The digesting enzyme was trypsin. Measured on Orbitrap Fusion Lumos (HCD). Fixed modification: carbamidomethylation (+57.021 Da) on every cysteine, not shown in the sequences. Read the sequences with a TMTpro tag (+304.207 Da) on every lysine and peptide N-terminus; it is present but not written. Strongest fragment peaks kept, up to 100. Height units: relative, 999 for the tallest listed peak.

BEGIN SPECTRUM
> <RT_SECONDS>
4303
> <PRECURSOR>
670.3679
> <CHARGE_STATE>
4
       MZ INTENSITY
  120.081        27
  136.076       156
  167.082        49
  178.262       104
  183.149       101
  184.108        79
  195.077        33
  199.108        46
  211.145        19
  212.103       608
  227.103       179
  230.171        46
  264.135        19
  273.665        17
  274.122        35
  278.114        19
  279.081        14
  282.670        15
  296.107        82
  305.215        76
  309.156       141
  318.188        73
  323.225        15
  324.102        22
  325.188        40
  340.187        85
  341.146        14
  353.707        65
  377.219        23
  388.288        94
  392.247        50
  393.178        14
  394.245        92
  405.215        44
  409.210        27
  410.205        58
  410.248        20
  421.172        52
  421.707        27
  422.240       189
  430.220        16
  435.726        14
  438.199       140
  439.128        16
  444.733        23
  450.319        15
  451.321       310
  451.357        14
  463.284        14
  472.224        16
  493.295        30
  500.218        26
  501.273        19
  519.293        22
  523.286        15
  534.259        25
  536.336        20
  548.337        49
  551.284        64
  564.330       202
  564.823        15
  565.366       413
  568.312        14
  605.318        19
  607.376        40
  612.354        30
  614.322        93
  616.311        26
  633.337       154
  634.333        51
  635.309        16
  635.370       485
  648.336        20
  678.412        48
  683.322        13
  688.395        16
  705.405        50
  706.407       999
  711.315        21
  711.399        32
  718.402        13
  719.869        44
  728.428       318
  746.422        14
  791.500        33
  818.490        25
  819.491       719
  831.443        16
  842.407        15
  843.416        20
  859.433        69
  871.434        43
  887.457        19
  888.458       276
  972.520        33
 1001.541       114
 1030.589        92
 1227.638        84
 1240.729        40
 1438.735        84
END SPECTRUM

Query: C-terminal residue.
Residue: lysine (K).

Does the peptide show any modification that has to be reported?
No, nothing to report.

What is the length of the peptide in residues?
Residue count: 19.

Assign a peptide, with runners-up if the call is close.
STAAALPNPIPNPEICYNK
Probability correct: 99%
Competing matches: none

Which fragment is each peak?
ion	m/z
y1	451.321
y2	565.366
y3	728.428
y4	888.458
y4 2+	444.733
y5	1001.541
y5 2+	501.273
y7	1227.638
y7 2+	614.322
y9	1438.735
y9 2+	719.869
b1	392.247
b2	493.295
b3	564.330
b4	635.370
b5	706.407
b6	819.491
b8	1030.589
b10	1240.729
y2-NH3	548.337
y3-NH3	711.399
y4-NH3	871.434
y7-H2O 2+	605.318
b5-H2O	688.395
a3	536.336
a4	607.376
a5	678.412
a6	791.500
internal LP-CO	183.149
internal PN-CO	184.108
internal PE-CO	199.108
internal LP	211.145
internal PN	212.103
internal PE	227.103
internal IC	274.122
internal YN	278.114
internal CY-CO	296.107
internal PNP	309.156
internal CY	324.102
internal LPN	325.188
internal PEI	340.187
internal NPE	341.146
internal LPNP	422.240
internal PNPE	438.199
internal PEIC	500.218
internal PNPIP	519.293
internal PNPEI	551.284
internal PNPIPN	633.337
internal PIPNPE	648.336
internal PNPEIC	711.315
imm. Y	136.076
tag ion	305.215

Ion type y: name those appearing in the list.
y1, y2, y3, y4, y5, y7 and y9.

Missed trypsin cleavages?
No missed sites.

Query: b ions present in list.
b1, b2, b3, b4, b5, b6, b8 and b10.

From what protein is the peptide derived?
Aldehyde dehydrogenase X, mitochondrial (Aldh1b1, Q9CZS1), residues 22 to 40.